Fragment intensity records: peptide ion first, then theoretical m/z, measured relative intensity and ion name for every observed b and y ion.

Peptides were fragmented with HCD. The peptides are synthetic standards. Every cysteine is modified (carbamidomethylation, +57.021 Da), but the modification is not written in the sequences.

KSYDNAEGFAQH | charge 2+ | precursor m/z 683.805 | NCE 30
156.077  100.0 (y1)
216.134  9.0 (b2)
284.135  11.0 (y2)
355.172  21.0 (y3)
379.198  3.0 (b3)
494.225  13.0 (b4)
502.241  3.0 (y4)
559.262  22.0 (y5)
608.267  4.0 (b5)
679.305  7.0 (b6)
688.305  11.0 (y6)
759.342  9.0 (y7)
808.347  9.0 (b7)
865.369  6.0 (b8)
873.385  17.0 (y8)
988.412  13.0 (y9)
1012.437  9.0 (b9)
1083.474  15.0 (b10)
1151.475  14.0 (y10)
1211.533  29.0 (b11)
1238.507  20.0 (y11)

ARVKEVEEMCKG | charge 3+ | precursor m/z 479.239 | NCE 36
204.134  68.0 (y2)
228.146  35.0 (b2)
292.679  48.0 (b5^2)
327.214  39.0 (b3)
342.214  18.0 (b6^2)
364.165  83.0 (y3)
406.735  15.0 (b7^2)
455.309  93.0 (b4)
471.256  19.0 (b8^2)
495.205  32.0 (y4)
536.776  10.0 (b9^2)
584.352  100.0 (b5)
624.248  27.0 (y5)
683.420  19.0 (b6)
753.291  32.0 (y6)
812.462  25.0 (b7)
941.505  32.0 (b8)
1072.546  12.0 (b9)

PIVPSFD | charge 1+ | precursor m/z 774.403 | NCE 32
211.144  55.0 (b2)
281.113  26.0 (y2)
310.213  18.0 (b3)
368.145  10.0 (y3)
407.265  3.0 (b4)
465.198  100.0 (y4)
564.266  13.0 (y5)
641.366  1.0 (b6)

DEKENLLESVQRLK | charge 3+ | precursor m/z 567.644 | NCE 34
147.113  49.0 (y1)
245.077  36.0 (b2)
260.197  17.0 (y2)
272.682  11.0 (y4^2)
308.632  11.0 (b5^2)
322.216  24.0 (y5^2)
365.174  20.0 (b6^2)
365.732  78.0 (y6^2)
373.172  9.0 (b3)
430.253  36.0 (y7^2)
486.795  21.0 (y8^2)
502.214  14.0 (b4)
529.754  2.0 (b9^2)
543.338  8.0 (y9^2)
544.357  86.0 (y4)
579.288  3.0 (b10^2)
600.359  11.0 (y10^2)
616.257  51.0 (b5)
643.425  33.0 (y5)
664.880  40.0 (y11^2)
721.368  5.0 (b12^2)
728.928  42.0 (y12^2)
730.457  100.0 (y6)
793.449  3.0 (y13^2)
859.500  98.0 (y7)
971.468  3.0 (b8)
972.584  14.0 (y8)
1058.500  1.0 (b9)

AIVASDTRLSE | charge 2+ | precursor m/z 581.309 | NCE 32
148.060  4.0 (y1)
185.128  57.0 (b2)
235.092  4.0 (y2)
284.197  22.0 (b3)
355.234  3.0 (b4)
504.278  3.0 (y4)
605.325  53.0 (y5)
720.352  15.0 (y6)
807.384  68.0 (y7)
814.442  3.0 (b8)
878.421  100.0 (y8)
927.526  2.0 (b9)
977.490  74.0 (y9)
1014.558  1.0 (b10)

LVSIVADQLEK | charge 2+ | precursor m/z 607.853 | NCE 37
147.113  15.0 (y1)
213.160  100.0 (b2)
276.155  21.0 (y2)
300.192  74.0 (b3)
389.239  34.0 (y3)
413.276  4.0 (b4)
517.298  35.0 (y4)
632.325  34.0 (y5)
703.362  67.0 (y6)
802.430  73.0 (y7)
915.515  12.0 (y8)
1002.547  65.0 (y9)
1101.615  4.0 (y10)

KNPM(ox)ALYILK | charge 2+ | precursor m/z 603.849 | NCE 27
147.113  27.4 (y1)
243.145  39.3 (b2)
260.197  27.4 (y2)
336.181  2.4 (b6^2)
373.281  4.8 (y3)
417.713  7.1 (b7^2)
434.254  1.2 (y7^2)
474.255  4.8 (b8^2)
482.780  58.3 (y8^2)
487.233  1.2 (b4)
530.797  2.4 (b9^2)
536.344  8.3 (y4)
539.802  25.0 (y9^2)
649.428  3.6 (y5)
671.354  6.0 (b6)
720.465  6.0 (y6)
834.418  14.3 (b7)
867.501  3.6 (y7)
947.502  23.8 (b8)
964.554  100.0 (y8)
1060.586  11.9 (b9)
1078.597  22.6 (y9)